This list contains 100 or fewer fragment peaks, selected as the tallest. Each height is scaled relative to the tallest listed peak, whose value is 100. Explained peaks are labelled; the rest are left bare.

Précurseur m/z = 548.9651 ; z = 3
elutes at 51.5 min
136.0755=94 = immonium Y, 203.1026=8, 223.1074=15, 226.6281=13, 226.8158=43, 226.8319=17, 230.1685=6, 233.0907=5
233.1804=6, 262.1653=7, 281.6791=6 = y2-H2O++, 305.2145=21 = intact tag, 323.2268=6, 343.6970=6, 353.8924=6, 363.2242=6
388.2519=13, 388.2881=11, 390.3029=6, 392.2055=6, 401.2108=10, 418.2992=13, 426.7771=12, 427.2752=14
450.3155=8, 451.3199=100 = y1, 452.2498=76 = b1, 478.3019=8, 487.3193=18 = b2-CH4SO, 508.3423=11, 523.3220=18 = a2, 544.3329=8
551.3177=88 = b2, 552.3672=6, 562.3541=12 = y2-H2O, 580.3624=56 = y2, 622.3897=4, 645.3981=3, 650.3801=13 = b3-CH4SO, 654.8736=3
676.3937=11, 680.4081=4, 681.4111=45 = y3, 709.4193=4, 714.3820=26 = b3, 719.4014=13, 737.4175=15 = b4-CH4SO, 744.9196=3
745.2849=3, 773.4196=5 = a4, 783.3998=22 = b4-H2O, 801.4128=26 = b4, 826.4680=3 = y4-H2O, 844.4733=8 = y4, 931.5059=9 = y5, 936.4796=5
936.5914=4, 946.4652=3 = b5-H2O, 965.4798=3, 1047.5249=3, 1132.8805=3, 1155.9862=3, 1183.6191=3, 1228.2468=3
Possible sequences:
1. [+304.2071]-M[+15.9949]VYSYTEK[+304.2071]	very strong
Molecular formula: C62[13C]14H119N11[15N]4O22S
Calculated monoisotopic mass: 1643.8726 Da
Share of listed intensity explained: 66%
Cleavages seen: 7 of 7
Measured neutral mass: 1643.873 Da
Stretches of unproven order: none

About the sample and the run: The proteins underwent trypsin digestion. Source instrument: Orbitrap Fusion Lumos.